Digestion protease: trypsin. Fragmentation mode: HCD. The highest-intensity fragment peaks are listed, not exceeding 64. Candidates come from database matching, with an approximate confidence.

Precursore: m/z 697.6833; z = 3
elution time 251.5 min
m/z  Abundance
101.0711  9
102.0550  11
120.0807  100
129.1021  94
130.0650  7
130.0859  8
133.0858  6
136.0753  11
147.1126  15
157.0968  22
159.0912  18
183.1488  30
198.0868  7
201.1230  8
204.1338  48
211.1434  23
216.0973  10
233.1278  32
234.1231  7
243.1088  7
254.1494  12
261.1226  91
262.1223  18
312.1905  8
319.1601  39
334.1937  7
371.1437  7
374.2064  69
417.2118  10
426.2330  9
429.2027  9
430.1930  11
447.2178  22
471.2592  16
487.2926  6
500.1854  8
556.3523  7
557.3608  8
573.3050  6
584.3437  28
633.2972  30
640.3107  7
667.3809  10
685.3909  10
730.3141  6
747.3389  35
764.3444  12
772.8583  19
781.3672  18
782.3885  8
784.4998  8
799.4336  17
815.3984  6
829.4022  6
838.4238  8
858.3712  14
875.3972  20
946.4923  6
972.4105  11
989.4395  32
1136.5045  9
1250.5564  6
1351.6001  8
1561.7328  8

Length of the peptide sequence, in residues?
Residue count: 17.

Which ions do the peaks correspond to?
{"147.1126": "y1 +K", "204.1338": "y2 +G", "319.1601": "y3 +D", "447.2178": "y4 +Q", "633.2972": "y5 +W", "747.3389": "y6 +N", "875.3972": "y7 +Q", "989.4395": "y8 +N", "1136.5045": "y9 +F", "1250.5564": "y10 +N", "1351.6001": "y11 +T", "1561.7328": "y13 +PI", "781.3672": "y13 2+", "157.0968": "b1 +[Carbamyl]-I", "254.1494": "b2 +P", "417.2118": "b3 +Y", "130.0859": "y1-NH3", "430.1930": "y4-NH3", "730.3141": "y6-NH3", "858.3712": "y7-NH3", "972.4105": "y8-NH3", "772.8583": "y13-NH3 2+", "829.4022": "y14-NH3 2+", "129.1021": "a1", "183.1488": "LP-CO internal", "198.0868": "TN-H2O internal", "211.1434": "LP internal", "216.0973": "TN internal", "233.1278": "PY-CO internal", "243.1088": "NQ internal", "261.1226": "PY internal", "312.1905": "PIT internal", "374.2064": "PYL internal", "426.2330": "PITN internal", "471.2592": "PYLP internal", "487.2926": "YLPI internal", "573.3050": "PITNF internal", "584.3437": "PYLPI internal", "685.3909": "PYLPIT internal", "101.0711": "immonium Q", "120.0807": "immonium F", "136.0753": "immonium Y", "159.0912": "immonium W"}

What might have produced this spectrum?
[Carbamyl]-IPYLPITNFNQNWQDGK
Estimated confidence: 0.99